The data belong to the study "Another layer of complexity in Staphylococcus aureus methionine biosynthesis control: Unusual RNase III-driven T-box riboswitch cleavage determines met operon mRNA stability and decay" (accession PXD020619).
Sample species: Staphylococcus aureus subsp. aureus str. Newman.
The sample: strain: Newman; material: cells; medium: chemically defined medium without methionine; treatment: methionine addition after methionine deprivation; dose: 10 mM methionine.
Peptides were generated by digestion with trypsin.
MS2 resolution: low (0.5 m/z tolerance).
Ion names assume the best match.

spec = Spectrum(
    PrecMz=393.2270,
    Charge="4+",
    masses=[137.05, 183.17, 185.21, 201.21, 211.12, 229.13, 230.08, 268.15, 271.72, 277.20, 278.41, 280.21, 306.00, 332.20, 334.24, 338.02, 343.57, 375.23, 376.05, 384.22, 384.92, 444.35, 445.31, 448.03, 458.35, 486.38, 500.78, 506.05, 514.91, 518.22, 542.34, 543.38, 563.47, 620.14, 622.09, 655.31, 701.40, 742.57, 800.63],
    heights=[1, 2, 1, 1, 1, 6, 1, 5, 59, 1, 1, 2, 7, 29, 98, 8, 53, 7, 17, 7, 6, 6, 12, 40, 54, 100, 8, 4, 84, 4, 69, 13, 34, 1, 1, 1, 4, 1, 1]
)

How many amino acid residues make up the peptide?
Length: 13 residues.

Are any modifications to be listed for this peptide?
Affirmative: a heavy SILAC label on K4 and a heavy SILAC label on R13.

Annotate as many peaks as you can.
332.20 = y2, 445.31 = y3, 542.34 = y4, 271.72 = y4(2+), 448.03 = y11(3+), 486.38 = y12(3+), 229.13 = b2, 458.35 = b8(2+), 306.00 = b8(3+), 514.91 = b9(2+), 343.57 = b9(3+), 563.47 = b10(2+), 376.05 = b10(3+), 543.38 = y4 13C

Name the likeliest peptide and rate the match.
IDVK(+8)GEHQLPLFR(+10) - 99%

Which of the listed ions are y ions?
y2, y3, y4, y11 and y12.

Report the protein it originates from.
Glutathione peroxidase homolog BsaA (bsaA, P64290), residues 96 to 108.